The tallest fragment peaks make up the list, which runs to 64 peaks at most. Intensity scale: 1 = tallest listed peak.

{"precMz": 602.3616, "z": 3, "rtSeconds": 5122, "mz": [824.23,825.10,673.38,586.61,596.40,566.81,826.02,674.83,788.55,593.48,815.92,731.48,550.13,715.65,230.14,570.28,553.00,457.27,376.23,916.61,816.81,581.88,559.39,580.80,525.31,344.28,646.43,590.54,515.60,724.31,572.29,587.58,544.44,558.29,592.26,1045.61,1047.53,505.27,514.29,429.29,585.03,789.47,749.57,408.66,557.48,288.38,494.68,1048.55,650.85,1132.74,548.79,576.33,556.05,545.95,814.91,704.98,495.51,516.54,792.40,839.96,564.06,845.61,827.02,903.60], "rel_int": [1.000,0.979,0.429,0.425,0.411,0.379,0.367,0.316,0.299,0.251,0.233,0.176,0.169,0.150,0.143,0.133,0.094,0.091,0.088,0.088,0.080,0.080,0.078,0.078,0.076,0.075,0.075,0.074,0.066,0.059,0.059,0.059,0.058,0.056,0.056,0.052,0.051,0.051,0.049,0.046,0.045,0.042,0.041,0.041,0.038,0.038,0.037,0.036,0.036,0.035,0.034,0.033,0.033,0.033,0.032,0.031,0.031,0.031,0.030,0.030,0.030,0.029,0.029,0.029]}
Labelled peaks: 376.23 is y1, 505.27 is y2, 576.33 is y3, 673.38 is y4, 646.43 is y8++, 674.83 is y9++, 731.48 is y10++, 344.28 is b1, 457.27 is b2, 514.29 is b3, 1132.74 is b7, 566.81 is b7++, 650.85 is b9++, 715.65 is b10++, 429.29 is a2, 596.40 is precursor-H2O+++
Proposed peptide: [TMT6plex]-NIGSSSK[TMT6plex]PAEK[TMT6plex]
Match confidence: 0.99
Mods: a TMT 6/10/11-plex tag on the N-terminus, a TMT 6/10/11-plex tag on K7 and a TMT 6/10/11-plex tag on K11 | Chemical formula: C70[13C]12H140N17[15N]3O24 | Calculated mass: 1804.0663 Da | Source protein: Calpastatin (Cast, P27321) | Location: 31-41 | Protein's organism: Rattus norvegicus

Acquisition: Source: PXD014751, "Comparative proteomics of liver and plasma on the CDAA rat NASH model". The sample originates from Rattus norvegicus. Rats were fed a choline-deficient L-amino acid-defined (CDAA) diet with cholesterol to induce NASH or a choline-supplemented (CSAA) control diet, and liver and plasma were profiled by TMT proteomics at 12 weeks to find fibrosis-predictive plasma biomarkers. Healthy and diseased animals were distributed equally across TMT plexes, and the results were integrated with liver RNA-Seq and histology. Proteins were proteolysed with trypsin. How were the spectra acquired? On Orbitrap Fusion Lumos, using CID. MS2 resolution: low (0.5 m/z tolerance).